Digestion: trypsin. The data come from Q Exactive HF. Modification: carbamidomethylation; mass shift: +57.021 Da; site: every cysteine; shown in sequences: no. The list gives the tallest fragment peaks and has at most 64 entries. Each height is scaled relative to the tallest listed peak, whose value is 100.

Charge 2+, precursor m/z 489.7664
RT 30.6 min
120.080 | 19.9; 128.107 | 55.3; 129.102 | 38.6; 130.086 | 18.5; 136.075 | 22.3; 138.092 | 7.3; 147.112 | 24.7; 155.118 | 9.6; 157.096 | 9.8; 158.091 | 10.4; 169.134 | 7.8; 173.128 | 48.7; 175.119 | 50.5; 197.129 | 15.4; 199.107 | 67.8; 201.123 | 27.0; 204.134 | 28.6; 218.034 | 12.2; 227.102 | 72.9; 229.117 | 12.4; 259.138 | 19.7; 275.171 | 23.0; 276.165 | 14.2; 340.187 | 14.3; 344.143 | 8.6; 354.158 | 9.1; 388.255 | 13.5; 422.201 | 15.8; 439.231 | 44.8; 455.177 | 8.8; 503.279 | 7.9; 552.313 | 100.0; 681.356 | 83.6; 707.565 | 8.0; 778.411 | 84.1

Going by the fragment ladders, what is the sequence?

The precursor m/z of 489.7664 at charge 2+ translates to a neutral mass of 977.518 Da.

The y-ion series, read from the C-terminus, with a start of 19.018 (water plus a proton):
y1 175.119: +156.101 = R
y2 276.165: +101.046 = T
y3 439.231: +163.066 = Y
y4 552.313: +113.082 = L/I
y5 681.356: +129.043 = E
y6 778.411: +97.055 = P
Last y ion to whole peptide (MH+): 200.11 = a gap (could be L/I + S, or T + V, in either order)

Combined: [gap 200.11]PELYTR. These steps give only the mass of each gap. Read L as L or I.

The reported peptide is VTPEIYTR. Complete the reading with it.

200.11 Da is VT, whose residues add up to 200.116.
Its calculated mass is 977.518 Da, and the precursor gives 977.518.

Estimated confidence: high, 99%
Assigned peaks:
| m/z | ion |
|---|---|
| 175.119 | y1 |
| 276.165 | y2 |
| 439.231 | y3 |
| 552.313 | y4 |
| 681.356 | y5 |
| 778.411 | y6 |
| 201.123 | b2 |
| 158.091 | y1-NH3 |
| 259.138 | y2-NH3 |
| 422.201 | y3-NH3 |
| 173.128 | a2 |
| 199.107 | internal-TP |
| 227.102 | internal-PE |
| 340.187 | internal-PEI |
| 136.075 | imm Y |